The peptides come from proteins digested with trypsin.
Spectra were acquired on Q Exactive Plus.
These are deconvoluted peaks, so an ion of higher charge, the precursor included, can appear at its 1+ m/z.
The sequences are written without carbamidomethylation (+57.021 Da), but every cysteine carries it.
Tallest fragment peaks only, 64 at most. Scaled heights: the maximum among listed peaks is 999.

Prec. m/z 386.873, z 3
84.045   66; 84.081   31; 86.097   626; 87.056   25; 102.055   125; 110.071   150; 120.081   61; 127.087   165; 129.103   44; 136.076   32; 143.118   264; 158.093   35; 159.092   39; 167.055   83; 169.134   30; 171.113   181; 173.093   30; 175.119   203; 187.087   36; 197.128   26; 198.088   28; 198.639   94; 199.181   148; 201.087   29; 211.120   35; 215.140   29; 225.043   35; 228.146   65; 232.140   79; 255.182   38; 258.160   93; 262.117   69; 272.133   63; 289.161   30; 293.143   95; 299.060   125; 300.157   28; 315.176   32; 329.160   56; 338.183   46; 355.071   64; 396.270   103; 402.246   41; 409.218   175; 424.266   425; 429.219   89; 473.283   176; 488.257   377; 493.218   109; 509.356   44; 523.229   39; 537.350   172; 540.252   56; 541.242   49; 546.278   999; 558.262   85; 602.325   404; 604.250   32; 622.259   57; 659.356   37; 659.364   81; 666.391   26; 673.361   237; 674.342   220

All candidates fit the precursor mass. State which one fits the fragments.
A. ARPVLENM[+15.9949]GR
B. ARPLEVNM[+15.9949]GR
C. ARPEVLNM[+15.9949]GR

Selected: A, ARPVLENM[+15.9949]GR.

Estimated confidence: 0.99
Assignments: 84.045 is imm E-H2O, 86.097 is imm L/I, 87.056 is imm N, 102.055 is imm E, 158.093 is y1-NH3, 175.119 is y1, 211.120 is b2-NH3, 228.146 is b2, 232.140 is y2, 315.176 is y3-CH4SO, 396.270 is a4, 424.266 is b4, 429.219 is y4-CH4SO, 493.218 is y4, 509.356 is a5, 537.350 is b5, 558.262 is y5-CH4SO, 604.250 is y5-H2O, 622.259 is y5, 666.391 is b6